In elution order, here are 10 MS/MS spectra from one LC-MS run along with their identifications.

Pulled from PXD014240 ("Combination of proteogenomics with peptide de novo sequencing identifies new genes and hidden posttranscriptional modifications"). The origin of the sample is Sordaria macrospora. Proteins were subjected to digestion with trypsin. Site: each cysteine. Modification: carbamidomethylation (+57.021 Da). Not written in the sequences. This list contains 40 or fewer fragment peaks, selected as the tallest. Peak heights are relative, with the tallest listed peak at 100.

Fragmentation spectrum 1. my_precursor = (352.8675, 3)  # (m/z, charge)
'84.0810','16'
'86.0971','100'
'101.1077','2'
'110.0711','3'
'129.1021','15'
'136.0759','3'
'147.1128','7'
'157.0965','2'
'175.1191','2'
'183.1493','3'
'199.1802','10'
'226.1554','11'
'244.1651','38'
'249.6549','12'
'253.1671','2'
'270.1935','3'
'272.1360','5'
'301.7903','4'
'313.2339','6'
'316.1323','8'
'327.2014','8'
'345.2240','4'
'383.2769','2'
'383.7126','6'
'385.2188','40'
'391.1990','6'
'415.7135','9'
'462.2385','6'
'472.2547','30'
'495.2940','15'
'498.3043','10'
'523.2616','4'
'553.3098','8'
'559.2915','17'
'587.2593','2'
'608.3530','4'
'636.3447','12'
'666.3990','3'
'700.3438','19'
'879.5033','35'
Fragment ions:
- 147.1128: y1 +K
- 244.1651: y2 +P
- 391.1990: y3 +M(+15.99)
- 462.2385: y4 +A
- 559.2915: y5 +P
- 415.7135: y7 2+ +RD
- 472.2547: y8 2+ +L
- 383.2769: b3 +LLR
- 498.3043: b4 +D
- 249.6549: b4 2+
- 666.3990: b6 +PA
- 129.1021: y1-H2O
- 226.1554: y2-H2O
- 327.2014: y3-CH4SO
- 495.2940: y5-CH4SO
- 383.7126: y7-CH4SO 2+
- 879.5033: y8-CH4SO
- 199.1802: a2
- 270.1935: LR internal
- 272.1360: RD internal
- 316.1323: PAM(+15.99) internal
- 385.2188: LRD internal
- 84.0810: immonium K-NH3
- 86.0971: immonium L/I
- 101.1077: immonium K
Candidate: LLRDPAM(+15.99)PK
Assignment confidence: 0.99
Runners-up: -
Modifications: oxidation on M7
Chemical formula: C46H81N13O13S
Precursor mass error: +0.9 ppm

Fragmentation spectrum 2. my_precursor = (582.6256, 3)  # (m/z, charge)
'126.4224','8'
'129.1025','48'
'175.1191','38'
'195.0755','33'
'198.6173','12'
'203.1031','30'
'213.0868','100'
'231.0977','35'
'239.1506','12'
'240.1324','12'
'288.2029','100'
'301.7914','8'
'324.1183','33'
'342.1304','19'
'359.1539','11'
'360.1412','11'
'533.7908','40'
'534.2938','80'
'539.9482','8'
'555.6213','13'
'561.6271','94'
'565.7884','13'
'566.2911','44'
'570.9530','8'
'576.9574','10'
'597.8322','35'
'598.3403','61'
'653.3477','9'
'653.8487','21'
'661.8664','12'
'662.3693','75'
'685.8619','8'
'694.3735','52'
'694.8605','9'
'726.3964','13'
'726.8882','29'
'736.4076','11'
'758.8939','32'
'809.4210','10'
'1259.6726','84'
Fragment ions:
- 175.1191: y1 +R
- 288.2029: y2 +L
- 565.7884: y9 2+
- 231.0977: b2 +(+42.01)-ST
- 360.1412: b3 +E
- 533.7908: y9-CH4SO 2+
- 213.0868: b2-H2O
- 342.1304: b3-H2O
- 203.1031: a2
- 359.1539: TEQ internal
Candidate: (+42.01)-STEQKAQNPM(+15.99)RELR
Assignment confidence: 0.90
Runners-up: -
Modifications: acetylation on the N-terminus and oxidation on M10
Chemical formula: C70H120N24O26S
Precursor mass error: +1.3 ppm

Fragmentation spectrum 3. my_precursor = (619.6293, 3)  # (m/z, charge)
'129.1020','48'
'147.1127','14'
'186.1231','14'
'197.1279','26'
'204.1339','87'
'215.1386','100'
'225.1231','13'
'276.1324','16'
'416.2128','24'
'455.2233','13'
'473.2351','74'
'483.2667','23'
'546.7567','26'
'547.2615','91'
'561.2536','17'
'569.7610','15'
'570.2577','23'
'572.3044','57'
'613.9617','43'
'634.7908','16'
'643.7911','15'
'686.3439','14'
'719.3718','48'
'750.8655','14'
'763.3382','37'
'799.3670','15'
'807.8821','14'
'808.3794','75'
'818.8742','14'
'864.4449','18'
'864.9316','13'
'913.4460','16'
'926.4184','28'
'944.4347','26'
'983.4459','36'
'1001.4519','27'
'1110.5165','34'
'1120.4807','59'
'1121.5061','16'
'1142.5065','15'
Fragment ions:
- 147.1127: y1 +K
- 204.1339: y2 +G
- 416.2128: y4 +PD
- 473.2351: y5 +G
- 572.3044: y6 +V
- 719.3718: y7 +F
- 913.4460: y9 +GH
- 807.8821: y15 2+
- 944.4347: b8
- 1001.4519: b9 +G
- 569.7610: b10 2+ +H
- 129.1020: y1-H2O
- 186.1231: y2-H2O
- 455.2233: y5-H2O
- 1110.5165: y11-NH3
- 799.3670: y15-NH3 2+
- 225.1231: b2-H2O
- 926.4184: b8-H2O
- 983.4459: b9-H2O
- 818.8742: b15-NH3 2+
- 215.1386: a2
- 613.9617: precursor-NH3 3+
Candidate: EIDESRVDGHFVGPDGK
Assignment confidence: 0.99
Runners-up: -
Modifications: none
Chemical formula: C79H121N23O29
Precursor mass error: -2.1 ppm

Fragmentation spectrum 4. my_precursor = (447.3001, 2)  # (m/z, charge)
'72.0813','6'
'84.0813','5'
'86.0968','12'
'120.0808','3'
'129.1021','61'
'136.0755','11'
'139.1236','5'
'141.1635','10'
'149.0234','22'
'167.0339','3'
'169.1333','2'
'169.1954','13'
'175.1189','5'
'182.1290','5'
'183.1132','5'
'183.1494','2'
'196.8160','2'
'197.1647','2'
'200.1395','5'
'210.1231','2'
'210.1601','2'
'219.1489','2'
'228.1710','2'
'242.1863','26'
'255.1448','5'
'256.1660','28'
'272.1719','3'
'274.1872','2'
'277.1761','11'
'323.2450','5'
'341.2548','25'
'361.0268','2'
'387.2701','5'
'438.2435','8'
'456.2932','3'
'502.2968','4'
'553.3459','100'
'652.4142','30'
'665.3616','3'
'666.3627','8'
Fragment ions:
- 175.1189: y1 +R
- 272.1719: y2 +P
- 456.2932: y4 +AL
- 553.3459: y5 +P
- 277.1761: y5 2+
- 652.4142: y6 +V
- 242.1863: b2 +IK
- 341.2548: b3 +V
- 255.1448: y2-NH3
- 323.2450: b3-H2O
- 228.1710: KV internal
- 72.0813: immonium V
- 84.0813: immonium K-NH3
- 86.0968: immonium L/I
Candidate: IKVPALPR
Assignment confidence: 0.99
Runners-up: -
Modifications: none
Chemical formula: C42H76N12O9
Precursor mass error: -0.2 ppm

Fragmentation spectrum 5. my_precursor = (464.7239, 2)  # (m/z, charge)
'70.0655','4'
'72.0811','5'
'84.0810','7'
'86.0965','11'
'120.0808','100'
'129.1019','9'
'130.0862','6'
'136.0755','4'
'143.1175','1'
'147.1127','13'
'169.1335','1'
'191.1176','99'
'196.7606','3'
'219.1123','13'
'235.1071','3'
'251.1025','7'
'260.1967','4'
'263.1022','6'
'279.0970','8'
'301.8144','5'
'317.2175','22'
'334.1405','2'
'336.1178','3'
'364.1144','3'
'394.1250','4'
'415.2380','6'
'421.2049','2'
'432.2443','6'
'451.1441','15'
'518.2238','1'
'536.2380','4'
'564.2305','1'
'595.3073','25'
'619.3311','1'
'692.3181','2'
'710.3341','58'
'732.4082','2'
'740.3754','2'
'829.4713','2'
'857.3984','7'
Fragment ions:
- 147.1127: y1 +K
- 260.1967: y2 +I
- 317.2175: y3 +G
- 432.2443: y4 +D
- 595.3073: y5 +Y
- 710.3341: y6 +D
- 857.3984: y7 +F
- 219.1123: b2 +AF
- 334.1405: b3 +D
- 129.1019: y1-H2O
- 130.0862: y1-NH3
- 692.3181: y6-H2O
- 191.1176: a2
- 235.1071: FD-CO internal
- 251.1025: DY-CO internal
- 263.1022: FD internal
- 279.0970: DY internal
- 336.1178: YDG internal
- 394.1250: DYD internal
- 451.1441: DYDG internal
- 84.0810: immonium K-NH3
- 86.0965: immonium L/I
- 120.0808: immonium F
- 136.0755: immonium Y
Candidate: AFDYDGIK
Assignment confidence: 0.99
Runners-up: -
Modifications: none
Chemical formula: C43H61N9O14
Precursor mass error: -0.6 ppm

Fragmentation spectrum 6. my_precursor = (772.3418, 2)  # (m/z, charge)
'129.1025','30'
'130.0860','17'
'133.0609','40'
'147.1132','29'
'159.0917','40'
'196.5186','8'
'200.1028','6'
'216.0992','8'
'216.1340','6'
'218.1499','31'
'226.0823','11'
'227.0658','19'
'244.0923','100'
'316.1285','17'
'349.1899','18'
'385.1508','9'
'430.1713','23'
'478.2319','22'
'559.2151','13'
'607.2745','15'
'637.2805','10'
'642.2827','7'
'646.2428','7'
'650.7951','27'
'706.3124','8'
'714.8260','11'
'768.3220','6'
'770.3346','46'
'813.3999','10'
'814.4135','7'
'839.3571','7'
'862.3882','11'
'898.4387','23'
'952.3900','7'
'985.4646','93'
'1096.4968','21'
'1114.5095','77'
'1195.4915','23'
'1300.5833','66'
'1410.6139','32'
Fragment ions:
- 147.1132: y1 +K
- 218.1499: y2 +A
- 349.1899: y3 +M
- 478.2319: y4 +E
- 607.2745: y5 +E
- 770.3346: y6 +Y
- 898.4387: y7 +K
- 985.4646: y8 +S
- 1114.5095: y9 +E
- 1300.5833: y10 +W
- 650.7951: y10 2+
- 714.8260: y11 2+ +Q
- 244.0923: b2 +DQ
- 430.1713: b3 +W
- 559.2151: b4 +E
- 646.2428: b5 +S
- 1195.4915: b9
- 129.1025: y1-H2O
- 130.0860: y1-NH3
- 1096.4968: y9-H2O
- 642.2827: y10-NH3 2+
- 706.3124: y11-NH3 2+
- 226.0823: b2-H2O
- 227.0658: b2-NH3
- 216.0992: a2
- 216.1340: SK internal
- 316.1285: WE internal
- 159.0917: immonium W
Candidate: DQWESKYEEMAK
Assignment confidence: 0.99
Runners-up: -
Modifications: none
Chemical formula: C67H98N16O24S
Precursor mass error: +1.9 ppm

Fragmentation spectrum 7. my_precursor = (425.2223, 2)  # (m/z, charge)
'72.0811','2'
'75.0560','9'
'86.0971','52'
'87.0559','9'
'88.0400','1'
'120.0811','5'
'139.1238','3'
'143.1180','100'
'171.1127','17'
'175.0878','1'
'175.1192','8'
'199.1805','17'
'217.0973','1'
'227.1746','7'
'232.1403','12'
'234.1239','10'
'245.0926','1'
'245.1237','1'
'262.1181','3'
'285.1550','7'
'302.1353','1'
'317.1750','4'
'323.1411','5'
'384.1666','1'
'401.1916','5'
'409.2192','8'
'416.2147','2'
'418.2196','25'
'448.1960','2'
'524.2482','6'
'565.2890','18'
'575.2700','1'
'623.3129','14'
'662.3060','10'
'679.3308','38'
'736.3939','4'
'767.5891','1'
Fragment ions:
- 175.1192: y1 +R
- 232.1403: y2 +G
- 418.2196: y3 +W
- 565.2890: y4 +F
- 679.3308: y5 +N
- 171.1127: b2 +GI
- 285.1550: b3 +N
- 401.1916: y3-NH3
- 662.3060: y5-NH3
- 143.1180: a2
- 416.2147: precursor-H2O 2+
- 234.1239: NF-CO internal
- 262.1181: NF internal
- 448.1960: NFW internal
- 86.0971: immonium L/I
- 87.0559: immonium N
- 120.0811: immonium F
Candidate: GINFWGR
Assignment confidence: 0.99
Runners-up: -
Modifications: none
Chemical formula: C40H56N12O9
Precursor mass error: +0.9 ppm
Likely also present: ILVDFSR [z=2] - b2 227.1746, y3 409.2192, y4 524.2482, y5 623.3129, y6 736.3939

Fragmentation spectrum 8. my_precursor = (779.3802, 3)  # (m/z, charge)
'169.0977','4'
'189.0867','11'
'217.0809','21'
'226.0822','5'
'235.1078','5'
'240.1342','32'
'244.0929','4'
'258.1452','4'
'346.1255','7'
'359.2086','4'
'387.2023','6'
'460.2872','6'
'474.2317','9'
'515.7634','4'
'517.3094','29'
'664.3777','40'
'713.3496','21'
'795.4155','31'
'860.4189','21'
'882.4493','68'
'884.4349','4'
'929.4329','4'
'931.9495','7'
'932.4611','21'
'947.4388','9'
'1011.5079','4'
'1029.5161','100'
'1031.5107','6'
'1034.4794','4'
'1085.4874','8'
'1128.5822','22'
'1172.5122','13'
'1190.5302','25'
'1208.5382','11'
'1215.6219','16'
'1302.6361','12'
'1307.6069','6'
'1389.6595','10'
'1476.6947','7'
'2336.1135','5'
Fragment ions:
- 460.2872: y5
- 517.3094: y6 +G
- 664.3777: y7 +F
- 795.4155: y8 +M
- 882.4493: y9 +S
- 1029.5161: y10 +F
- 1128.5822: y11 +V
- 1215.6219: y12 +S
- 1302.6361: y13 +S
- 1389.6595: y14 +S
- 1476.6947: y15 +S
- 931.9495: y19 2+
- 217.0809: b2 +SE
- 346.1255: b3 +E
- 713.3496: b7
- 860.4189: b8 +F
- 947.4388: b9 +S
- 474.2317: b9 2+
- 1034.4794: b10 +S
- 1208.5382: b12 +SS
- 1307.6069: b13 +V
- 1011.5079: y10-H2O
- 929.4329: b9-H2O
- 1190.5302: b12-H2O
- 189.0867: a2
- 2336.1135: precursor
- 169.0977: PA internal
- 235.1078: FS internal
- 240.1342: PAA internal
- 258.1452: EK internal
- 387.2023: PAAF internal
Candidate: SEEKPAAFSSSSVFSMFGGGAKK
Assignment confidence: 0.99
Runners-up: -
Modifications: none
Chemical formula: C103H158N26O34S
Precursor mass error: +1.4 ppm

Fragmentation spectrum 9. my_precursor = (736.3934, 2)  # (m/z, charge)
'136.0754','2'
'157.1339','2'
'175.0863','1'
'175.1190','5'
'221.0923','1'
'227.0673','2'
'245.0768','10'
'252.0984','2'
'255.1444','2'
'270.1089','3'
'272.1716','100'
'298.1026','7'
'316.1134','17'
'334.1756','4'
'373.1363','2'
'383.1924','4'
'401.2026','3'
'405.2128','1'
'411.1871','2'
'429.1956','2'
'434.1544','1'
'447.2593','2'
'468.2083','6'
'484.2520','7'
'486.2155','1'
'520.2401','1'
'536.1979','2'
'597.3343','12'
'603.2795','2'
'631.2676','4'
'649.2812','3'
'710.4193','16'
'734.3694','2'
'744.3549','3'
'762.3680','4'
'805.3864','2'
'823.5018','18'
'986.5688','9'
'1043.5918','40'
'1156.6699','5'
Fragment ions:
- 175.1190: y1 +R
- 272.1716: y2 +P
- 484.2520: y4 +PD
- 597.3343: y5 +L
- 710.4193: y6 +I
- 823.5018: y7 +L
- 986.5688: y8 +Y
- 1043.5918: y9 +G
- 1156.6699: y10 +I
- 245.0768: b2 +ED
- 316.1134: b3 +A
- 429.1956: b4 +I
- 486.2155: b5 +G
- 649.2812: b6 +Y
- 762.3680: b7 +L
- 255.1444: y2-NH3
- 227.0673: b2-H2O
- 298.1026: b3-H2O
- 411.1871: b4-H2O
- 468.2083: b5-H2O
- 631.2676: b6-H2O
- 744.3549: b7-H2O
- 401.2026: a4
- 734.3694: a7
- 221.0923: GY internal
- 334.1756: IGY internal
- 405.2128: AIGY internal
- 447.2593: IGYL internal
- 136.0754: immonium Y
Candidate: EDAIGYLILPDPR
Assignment confidence: 0.99
Runners-up: -
Modifications: none
Chemical formula: C67H106N16O21
Precursor mass error: +0.3 ppm

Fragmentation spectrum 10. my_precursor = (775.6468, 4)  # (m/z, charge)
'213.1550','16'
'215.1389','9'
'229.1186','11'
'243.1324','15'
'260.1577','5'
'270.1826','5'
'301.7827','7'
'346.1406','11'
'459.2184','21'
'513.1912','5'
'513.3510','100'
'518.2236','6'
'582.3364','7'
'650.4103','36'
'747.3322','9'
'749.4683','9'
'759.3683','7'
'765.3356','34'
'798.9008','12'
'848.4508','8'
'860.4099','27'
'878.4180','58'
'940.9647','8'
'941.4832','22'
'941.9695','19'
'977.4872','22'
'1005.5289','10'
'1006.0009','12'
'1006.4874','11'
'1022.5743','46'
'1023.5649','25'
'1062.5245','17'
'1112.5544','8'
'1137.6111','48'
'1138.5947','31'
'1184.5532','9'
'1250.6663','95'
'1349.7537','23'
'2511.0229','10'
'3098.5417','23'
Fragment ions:
- 513.3510: y4
- 650.4103: y5 +H
- 749.4683: y6 +V
- 1022.5743: y9 +SGE
- 1137.6111: y10 +D
- 1250.6663: y11 +L
- 1349.7537: y12 +V
- 940.9647: y17 2+
- 765.3356: b7
- 878.4180: b8 +I
- 977.4872: b9 +V
- 1005.5289: y9-NH3
- 747.3322: b7-H2O
- 860.4099: b8-H2O
- 215.1389: LE-CO internal
- 229.1186: LD internal
- 243.1324: LE internal
- 346.1406: VDM internal
Candidate: TQSLDYGIVLEGEVDMVLDSGEVHPLKR
Assignment confidence: 0.90
Runners-up: -
Modifications: none
Chemical formula: C135H219N35O46S
Precursor mass error: -0.4 ppm